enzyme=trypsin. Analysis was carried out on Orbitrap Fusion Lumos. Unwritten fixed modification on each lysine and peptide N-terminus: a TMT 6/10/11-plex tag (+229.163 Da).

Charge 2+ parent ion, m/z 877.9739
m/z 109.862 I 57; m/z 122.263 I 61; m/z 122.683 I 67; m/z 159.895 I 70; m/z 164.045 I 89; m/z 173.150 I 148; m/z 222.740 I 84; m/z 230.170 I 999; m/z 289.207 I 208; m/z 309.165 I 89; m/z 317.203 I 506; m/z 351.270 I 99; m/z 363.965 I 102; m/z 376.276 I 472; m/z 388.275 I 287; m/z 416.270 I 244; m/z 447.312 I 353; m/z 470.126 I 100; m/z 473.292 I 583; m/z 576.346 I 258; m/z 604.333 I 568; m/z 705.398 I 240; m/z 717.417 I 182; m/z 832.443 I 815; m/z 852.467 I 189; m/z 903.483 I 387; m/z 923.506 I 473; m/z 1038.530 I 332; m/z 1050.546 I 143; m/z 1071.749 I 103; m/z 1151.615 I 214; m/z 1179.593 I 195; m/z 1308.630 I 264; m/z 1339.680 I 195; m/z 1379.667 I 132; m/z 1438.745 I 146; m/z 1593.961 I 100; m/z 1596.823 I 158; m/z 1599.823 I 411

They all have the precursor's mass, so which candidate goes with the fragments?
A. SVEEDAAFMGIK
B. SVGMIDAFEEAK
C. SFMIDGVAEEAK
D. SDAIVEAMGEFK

Best fit: B
b and y ion matches: 6 for A, 20 for B, 10 for C and 4 for D.

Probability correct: 99%
Marked peaks:
230.170,cleaved tag
289.207,a(1)
317.203,b(1)
376.276,y(1)
388.275,a(2)
416.270,b(2)
447.312,y(2)
473.292,b(3)
604.333,b(4)
705.398,y(4)
717.417,b(5)
832.443,b(6)
852.467,y(5)
903.483,b(7)
923.506,y(6)
1038.530,y(7)
1050.546,b(8)
1151.615,y(8)
1179.593,b(9)
1308.630,b(10)
1339.680,y(10)
1379.667,b(11)
1438.745,y(11)